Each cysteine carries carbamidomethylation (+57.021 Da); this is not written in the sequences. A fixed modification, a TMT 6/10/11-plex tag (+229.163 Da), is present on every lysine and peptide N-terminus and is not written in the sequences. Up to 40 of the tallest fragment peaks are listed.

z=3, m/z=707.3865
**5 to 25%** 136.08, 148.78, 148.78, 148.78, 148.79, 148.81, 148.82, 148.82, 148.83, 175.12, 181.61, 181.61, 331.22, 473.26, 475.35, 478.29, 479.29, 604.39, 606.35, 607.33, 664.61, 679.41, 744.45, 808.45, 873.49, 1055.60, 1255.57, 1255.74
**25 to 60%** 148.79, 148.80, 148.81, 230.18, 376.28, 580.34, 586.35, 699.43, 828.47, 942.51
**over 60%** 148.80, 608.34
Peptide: DQLLENLQEGM(ox)EVK
Probability: 0.99
Modifications: oxidation on M11
Elemental formula: C85[13C]8H156N20[15N]2O31S
Calculated mass: 2119.1237 Da
Error: +6.6 ppm
Intensity explained: 30%
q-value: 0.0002
Taxon: Escherichia coli
Neutral mass: 2119.138 Da
Peak annotations:
| m/z | ion |
|---|---|
| 376.28 | y1 +K |
| 475.35 | y2 +V |
| 604.39 | y3 +E |
| 808.45 | y5 +GM(ox) |
| 473.26 | b2 +DQ |
| 586.35 | b3 +L |
| 699.43 | b4 +L |
| 828.47 | b5 +E |
| 942.51 | b6 +N |
| 1055.60 | b7 +L |
| 744.45 | y5-64 |
| 873.49 | y6-64 |

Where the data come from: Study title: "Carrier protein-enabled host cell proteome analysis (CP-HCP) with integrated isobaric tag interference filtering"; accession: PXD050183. The material is from Escherichia coli. The sample: strain: DH5-alpha; material: cell lysate digest; medium: LB broth. The digest was prepared with trypsin. Fragment spectra were generated by HCD and measured on Orbitrap Fusion.